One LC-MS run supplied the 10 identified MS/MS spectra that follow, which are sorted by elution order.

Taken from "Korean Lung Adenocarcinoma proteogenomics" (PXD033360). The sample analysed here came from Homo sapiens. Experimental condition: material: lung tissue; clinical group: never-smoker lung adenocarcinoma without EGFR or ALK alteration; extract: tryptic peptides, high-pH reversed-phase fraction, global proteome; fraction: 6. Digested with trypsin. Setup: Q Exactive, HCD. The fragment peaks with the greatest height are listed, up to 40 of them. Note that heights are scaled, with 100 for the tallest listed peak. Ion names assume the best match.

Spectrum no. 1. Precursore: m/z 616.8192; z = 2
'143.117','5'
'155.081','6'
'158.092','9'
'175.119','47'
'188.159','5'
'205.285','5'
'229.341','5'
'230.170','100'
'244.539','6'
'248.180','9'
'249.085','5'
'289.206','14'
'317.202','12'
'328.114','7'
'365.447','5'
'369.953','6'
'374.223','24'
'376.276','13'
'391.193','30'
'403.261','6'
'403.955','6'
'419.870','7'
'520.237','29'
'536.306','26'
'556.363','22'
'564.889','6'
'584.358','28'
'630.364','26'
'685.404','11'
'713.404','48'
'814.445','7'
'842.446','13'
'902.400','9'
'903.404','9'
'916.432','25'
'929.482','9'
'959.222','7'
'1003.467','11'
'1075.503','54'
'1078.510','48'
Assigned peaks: y1+ +R 175.119, y3+ +SE 391.193, y4+ +E 520.237, y8+ 916.432, b1+ +(+229.16)-S 317.202, b2+ +G 374.223, b4+ +PL 584.358, b5+ +E 713.404, b6+ +E 842.446, b7+ +S 929.482, y1-NH3+ 158.092, a1+ 289.206, a4+ 556.363, a5+ 685.404, a6+ 814.445, int GP 155.081, tag ion 230.170
Possible identities: {"(+229.16)-SGPLEESER": 0.99}
Theoretical neutral mass: 1231.6247 Da | Precursor mass error: -0.7 ppm | Share of listed intensity explained: 60% | Residues the ladder does not order: P3-L4

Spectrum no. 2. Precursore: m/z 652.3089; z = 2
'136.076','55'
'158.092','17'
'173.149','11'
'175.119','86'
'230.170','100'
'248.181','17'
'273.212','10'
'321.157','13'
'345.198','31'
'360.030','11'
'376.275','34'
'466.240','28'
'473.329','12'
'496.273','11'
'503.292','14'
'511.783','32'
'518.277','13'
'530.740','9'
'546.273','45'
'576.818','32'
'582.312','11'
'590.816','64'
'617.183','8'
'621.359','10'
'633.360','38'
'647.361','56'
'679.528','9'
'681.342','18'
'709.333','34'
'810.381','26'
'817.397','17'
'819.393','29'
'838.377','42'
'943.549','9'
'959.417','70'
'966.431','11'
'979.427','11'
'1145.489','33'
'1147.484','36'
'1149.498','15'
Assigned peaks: y1+ +R 175.119, y3+ +QY 466.240, y8+ 959.417, b1+ +(+229.16)-D 345.198, b4+ +GGS 546.273, b5+ +Y 709.333, b6+ +E 838.377, b7+ +Q 966.431, y1-NH3+ 158.092, y2-NH3+ 321.157, a4+ 518.277, a5+ 681.342, a6+ 810.381, Imm-Y 136.076, tag ion 230.170
Possible identities: {"(+229.16)-DGGSYEQYR": 0.99}
Theoretical neutral mass: 1302.6043 Da | Precursor mass error: -0.8 ppm | Share of listed intensity explained: 52% | Residues the ladder does not order: G2-S4

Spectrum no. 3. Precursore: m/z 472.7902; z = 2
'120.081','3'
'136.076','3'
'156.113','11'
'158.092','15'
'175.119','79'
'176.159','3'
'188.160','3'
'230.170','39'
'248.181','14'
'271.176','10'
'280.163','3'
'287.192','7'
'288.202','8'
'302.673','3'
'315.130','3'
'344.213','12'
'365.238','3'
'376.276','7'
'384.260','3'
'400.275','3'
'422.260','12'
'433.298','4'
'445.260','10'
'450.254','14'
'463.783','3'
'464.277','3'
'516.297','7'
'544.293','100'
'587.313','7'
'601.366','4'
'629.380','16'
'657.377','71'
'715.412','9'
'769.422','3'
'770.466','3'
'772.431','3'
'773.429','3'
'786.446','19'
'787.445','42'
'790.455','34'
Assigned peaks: y1+ +R 175.119, y2+ +L 288.202, y5+ +EAL 601.366, b1+ +(+229.16)-G 287.192, b2+ +G 344.213, b4+ +EA 544.293, b5+ +L 657.377, b6+ +L 770.466, y1-NH3+ 158.092, y2-NH3+ 271.176, y3-NH3+ 384.260, a3+ 445.260, a4+ 516.297, a5+ 629.380, precursor-H2O++ 463.783, precursor-NH3++ 464.277, tag ion 230.170
Possible identities: {"(+229.16)-GGEALLR": 0.90}
Theoretical neutral mass: 943.5654 Da | Precursor mass error: +0.5 ppm | Share of listed intensity explained: 65% | Residues the ladder does not order: E3-A4

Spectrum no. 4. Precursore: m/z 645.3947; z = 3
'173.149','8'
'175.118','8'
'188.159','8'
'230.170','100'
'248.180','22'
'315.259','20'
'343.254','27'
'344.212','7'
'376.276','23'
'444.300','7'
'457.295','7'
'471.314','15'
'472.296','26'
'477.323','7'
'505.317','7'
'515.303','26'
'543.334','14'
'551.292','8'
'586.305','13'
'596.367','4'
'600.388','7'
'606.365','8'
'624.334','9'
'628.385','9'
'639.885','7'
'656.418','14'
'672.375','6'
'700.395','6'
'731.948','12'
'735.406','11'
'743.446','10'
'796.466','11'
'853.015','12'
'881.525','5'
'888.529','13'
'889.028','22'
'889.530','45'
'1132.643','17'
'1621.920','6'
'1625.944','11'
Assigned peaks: y1+ +K(+229.16) 376.276, y2+ +T 477.323, y3+ +E 606.365, y4+ +E 735.406, y6++ +VK(+229.16) 596.367, y7++ +S 639.885, y9++ +AL 731.948, y10++ +E 796.466, b1+ +(+229.16)-L 343.254, b2+ +E 472.296, b3+ +A 543.334, b4+ +L 656.418, b5+ +S 743.446, b7++ +VK(+229.16) 600.388, a1+ 315.259, a2+ 444.300, tag ion 230.170
Possible identities: {"(+229.16)-LEALSVK(+229.16)EETK(+229.16)": 0.99}
Theoretical neutral mass: 1933.1704 Da | Precursor mass error: -4.2 ppm | Share of listed intensity explained: 51% | Residues the ladder does not order: V6-K7

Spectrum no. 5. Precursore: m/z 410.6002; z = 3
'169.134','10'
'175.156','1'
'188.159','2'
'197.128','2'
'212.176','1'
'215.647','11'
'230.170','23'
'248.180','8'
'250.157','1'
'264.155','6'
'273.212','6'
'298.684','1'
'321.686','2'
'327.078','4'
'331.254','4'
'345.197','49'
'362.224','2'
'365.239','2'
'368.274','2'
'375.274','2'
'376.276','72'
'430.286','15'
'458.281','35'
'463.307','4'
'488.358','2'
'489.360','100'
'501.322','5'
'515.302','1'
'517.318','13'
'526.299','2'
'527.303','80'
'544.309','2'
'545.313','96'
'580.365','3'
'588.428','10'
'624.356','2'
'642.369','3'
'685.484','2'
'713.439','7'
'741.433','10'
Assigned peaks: y1+ +K(+229.16) 376.276, y2+ +L 489.360, y3+ +V 588.428, y4+ +P 685.484, b1+ +(+229.16)-D 345.197, b2+ +I 458.281, b3+ +S 545.313, b4+ +P 642.369, b5+ +V 741.433, b3-H2O+ 527.303, b4-H2O+ 624.356, a2+ 430.286, a3+ 517.318, a5+ 713.439, int PV-CO 169.134, int PV 197.128, tag ion 230.170
Possible identities: {"(+229.16)-DISPVLK(+229.16)": 0.85, "(+229.16)-DLSPVLK(+229.16)": 0.10}
I/L variants: identical fragment masses.
Theoretical neutral mass: 1228.7797 Da | Precursor mass error: -0.7 ppm | Share of listed intensity explained: 88% | Residues the ladder does not order: none

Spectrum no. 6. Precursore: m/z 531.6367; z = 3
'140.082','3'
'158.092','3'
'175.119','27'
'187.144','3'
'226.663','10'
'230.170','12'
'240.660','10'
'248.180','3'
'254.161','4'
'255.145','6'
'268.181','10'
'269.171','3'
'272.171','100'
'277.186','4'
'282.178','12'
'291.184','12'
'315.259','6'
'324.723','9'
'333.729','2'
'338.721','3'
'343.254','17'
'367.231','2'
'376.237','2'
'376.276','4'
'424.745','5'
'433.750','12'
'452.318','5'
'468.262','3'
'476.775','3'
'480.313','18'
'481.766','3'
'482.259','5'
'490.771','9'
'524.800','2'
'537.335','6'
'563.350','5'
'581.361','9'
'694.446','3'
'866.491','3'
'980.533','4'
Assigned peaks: y1+ +R 175.119, y2+ +P 272.171, b1+ +(+229.16)-L 343.254, b2+ +H 480.313, b2++ 240.660, b3+ +T 581.361, b3++ 291.184, b4+ +L 694.446, b5++ +G 376.237, b6+ +D 866.491, b6++ 433.750, b7+ +N 980.533, b7++ 490.771, y1-NH3+ 158.092, y2-H2O+ 254.161, y2-NH3+ 255.145, b3-H2O+ 563.350, b3-H2O++ 282.178, b4-H2O++ 338.721, b5-H2O++ 367.231, b6-H2O++ 424.745, b7-H2O++ 481.766, b7-NH3++ 482.259, a1+ 315.259, a2+ 452.318, tag ion 230.170
Possible identities: {"(+229.16)-LHTLGDNLLDPR": 0.99}
Theoretical neutral mass: 1591.8885 Da | Precursor mass error: -0.1 ppm | Share of listed intensity explained: 82% | Residues the ladder does not order: L8-D10

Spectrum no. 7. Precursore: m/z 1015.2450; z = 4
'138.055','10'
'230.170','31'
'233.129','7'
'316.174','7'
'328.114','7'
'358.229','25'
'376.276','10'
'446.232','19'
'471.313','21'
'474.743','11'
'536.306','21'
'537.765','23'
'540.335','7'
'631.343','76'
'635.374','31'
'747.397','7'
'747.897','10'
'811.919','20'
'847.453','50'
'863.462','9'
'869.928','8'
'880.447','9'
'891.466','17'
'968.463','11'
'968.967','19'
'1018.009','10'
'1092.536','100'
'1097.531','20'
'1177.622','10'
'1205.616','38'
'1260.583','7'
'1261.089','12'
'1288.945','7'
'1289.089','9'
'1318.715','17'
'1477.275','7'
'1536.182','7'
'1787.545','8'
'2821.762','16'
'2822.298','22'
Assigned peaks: y1+ +K(+229.16) 376.276, y2+ +C(+57.02) 536.306, y3+ +V 635.374, y5+ +PD 847.453, y8++ +C(+57.02)K(+229.16)E 747.397, y9++ +E 811.919, b1+ +(+229.16)-Q 358.229, b2+ +I 471.313, b3+ +C(+57.02) 631.343, b5+ +PY 891.466, b8+ +GSG 1092.536, b9+ +I 1205.616, b10+ +I 1318.715, a5+ 863.462, a9+ 1177.622, int PDD 328.114, tag ion 230.170, y8++ isotope 747.897
Possible identities: {"(+229.16)-QIC(+57.02)PYGSGIIVGPDDSAVDM(+15.99)DEC(+57.02)K(+229.16)EPDVC(+57.02)K(+229.16)": 0.90}
Theoretical neutral mass: 4056.9397 Da | Precursor mass error: +2.7 ppm | Share of listed intensity explained: 66% | Residues the ladder does not order: P4-Y5, G6-G8, V11-D21, C23-E25, P26-D27

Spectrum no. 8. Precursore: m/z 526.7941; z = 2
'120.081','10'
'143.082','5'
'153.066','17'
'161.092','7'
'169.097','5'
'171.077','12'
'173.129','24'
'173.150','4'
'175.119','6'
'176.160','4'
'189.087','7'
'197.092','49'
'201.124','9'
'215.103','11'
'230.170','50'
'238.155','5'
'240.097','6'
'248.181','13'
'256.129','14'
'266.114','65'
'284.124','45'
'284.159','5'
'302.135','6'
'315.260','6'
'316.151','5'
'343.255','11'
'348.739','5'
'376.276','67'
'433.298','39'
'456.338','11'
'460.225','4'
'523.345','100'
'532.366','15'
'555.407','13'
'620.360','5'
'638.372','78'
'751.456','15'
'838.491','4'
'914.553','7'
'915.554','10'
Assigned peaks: y1+ +K(+229.16) 376.276, y2+ +F 523.345, y3+ +D 638.372, y4+ +L 751.456, y5+ +S 838.491, b2+ +(+42.01)-AT 215.103, b3+ +S 302.135, y3-H2O+ 620.360, b2-H2O+ 197.092, b3-H2O+ 284.124, int TS-CO 161.092, int TS-H2O 171.077, int SL-CO 173.129, int TS 189.087, int SL 201.124, int SLD 316.151, Imm-F 120.081, tag ion 230.170
Possible identities: {"(+42.01)-ATSLDFK(+229.16)": 0.99}
Theoretical neutral mass: 1051.5753 Da | Precursor mass error: -1.5 ppm | Share of listed intensity explained: 65% | Residues the ladder does not order: A1-T2

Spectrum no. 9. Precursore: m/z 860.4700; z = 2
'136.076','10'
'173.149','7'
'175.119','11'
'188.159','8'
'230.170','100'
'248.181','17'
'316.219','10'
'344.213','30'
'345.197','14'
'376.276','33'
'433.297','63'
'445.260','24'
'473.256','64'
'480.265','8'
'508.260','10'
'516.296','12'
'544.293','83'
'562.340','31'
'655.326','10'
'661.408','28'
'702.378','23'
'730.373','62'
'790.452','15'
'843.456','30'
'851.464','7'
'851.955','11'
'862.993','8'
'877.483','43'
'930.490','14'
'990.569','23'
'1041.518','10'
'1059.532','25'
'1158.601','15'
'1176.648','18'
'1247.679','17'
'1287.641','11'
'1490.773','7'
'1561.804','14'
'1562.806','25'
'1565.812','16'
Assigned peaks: y1+ +K(+229.16) 376.276, y2+ +G 433.297, y3+ +E 562.340, y4+ +V 661.408, y5+ +E 790.452, y6+ +S 877.483, y7+ +L 990.569, y8+ +W 1176.648, y9+ +A 1247.679, b1+ +(+229.16)-N 344.213, b2+ +E 473.256, b3+ +A 544.293, b4+ +W 730.373, b5+ +L 843.456, b6+ +S 930.490, b7+ +E 1059.532, b8+ +V 1158.601, b9+ +E 1287.641, b7-H2O+ 1041.518, a1+ 316.219, a2+ 445.260, a3+ 516.296, a4+ 702.378, precursor-H2O++ 851.464, precursor-NH3++ 851.955, tag ion 230.170
Possible identities: {"(+229.16)-NEAWLSEVEGK(+229.16)": 0.99}
Theoretical neutral mass: 1718.9245 Da | Precursor mass error: +0.6 ppm | Share of listed intensity explained: 83% | Residues the ladder does not order: none

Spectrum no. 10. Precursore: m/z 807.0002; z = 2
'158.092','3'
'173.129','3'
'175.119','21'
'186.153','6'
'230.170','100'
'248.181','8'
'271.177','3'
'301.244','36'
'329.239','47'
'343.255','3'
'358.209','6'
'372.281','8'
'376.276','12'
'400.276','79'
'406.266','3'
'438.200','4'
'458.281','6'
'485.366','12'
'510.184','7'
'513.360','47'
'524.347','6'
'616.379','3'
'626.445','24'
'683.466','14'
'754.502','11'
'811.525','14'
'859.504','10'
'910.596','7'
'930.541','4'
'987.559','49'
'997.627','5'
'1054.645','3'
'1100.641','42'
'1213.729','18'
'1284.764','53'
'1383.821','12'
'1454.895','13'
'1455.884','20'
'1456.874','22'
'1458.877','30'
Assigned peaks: y1+ +R 175.119, y6+ 616.379, y9+ +GVS 859.504, y10+ +A 930.541, y11+ +G 987.559, y12+ +I 1100.641, y13+ +I 1213.729, y14+ +A 1284.764, b1+ +(+229.16)-V 329.239, b2+ +A 400.276, b3+ +I 513.360, b4+ +I 626.445, b5+ +G 683.466, b6+ +A 754.502, b7+ +G 811.525, b8+ +V 910.596, b9+ +S 997.627, b10+ +G 1054.645, y1-NH3+ 158.092, y2-NH3+ 271.177, y3-NH3+ 358.209, a1+ 301.244, a2+ 372.281, a3+ 485.366, tag ion 230.170
Possible identities: {"(+229.16)-VAIIGAGVSGLASIR": 0.99}
Theoretical neutral mass: 1611.9875 Da | Precursor mass error: -1.0 ppm | Share of listed intensity explained: 80% | Residues the ladder does not order: L11-I14